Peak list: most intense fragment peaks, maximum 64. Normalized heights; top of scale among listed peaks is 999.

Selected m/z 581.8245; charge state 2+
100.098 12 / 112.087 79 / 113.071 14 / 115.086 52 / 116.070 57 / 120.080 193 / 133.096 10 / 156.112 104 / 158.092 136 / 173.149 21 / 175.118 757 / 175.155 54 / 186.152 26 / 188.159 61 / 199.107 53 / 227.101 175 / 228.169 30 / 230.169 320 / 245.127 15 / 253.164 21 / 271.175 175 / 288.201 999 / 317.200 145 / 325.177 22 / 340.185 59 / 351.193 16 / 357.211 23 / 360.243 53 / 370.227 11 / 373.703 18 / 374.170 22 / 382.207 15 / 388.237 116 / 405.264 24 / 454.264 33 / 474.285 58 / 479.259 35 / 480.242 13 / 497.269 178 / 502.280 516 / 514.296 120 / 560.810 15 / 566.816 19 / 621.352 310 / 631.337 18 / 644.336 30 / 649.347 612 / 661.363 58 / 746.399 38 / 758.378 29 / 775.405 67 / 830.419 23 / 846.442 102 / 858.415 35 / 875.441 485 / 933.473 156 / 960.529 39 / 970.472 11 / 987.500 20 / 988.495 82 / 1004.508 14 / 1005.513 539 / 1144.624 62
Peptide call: (tmt)-SANFPELR
Reliability: very high
Monoisotopic mass: 1161.6345 Da | Precursor mass error: -0.1 ppm | Protein match: Agmatine deiminase (NEMVEDRAFT_v1g201408, A7RSD4) | Protein's organism: Nematostella vectensis | Observed mass: 1161.634 Da
Peak assignments: {"imm(R-NH3)": 112.087, "imm(F)": 120.080, "y1-NH3": 158.092, "y1": 175.118, "int PE-CO": 199.107, "int PE": 227.101, "whole tag": 230.169, "int FP": 245.127, "y2-NH3": 271.175, "y2": 288.201, "b1": 317.200, "int PEL": 340.185, "a2": 360.243, "b2-H2O": 370.227, "int FPE": 374.170, "b2": 388.237, "a3": 474.285, "y4-NH3": 497.269, "b3": 502.280, "y4": 514.296, "a4": 621.352, "b4-H2O": 631.337, "y5-NH3": 644.336, "b4": 649.347, "y5": 661.363, "b5": 746.399, "y6-NH3": 758.378, "y6": 775.405, "y7": 846.442, "b6-NH3": 858.415, "b6": 875.441}

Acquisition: The origin of the sample is Nematostella vectensis. The proteins underwent trypsin digestion. Mass spectrometer: Q Exactive.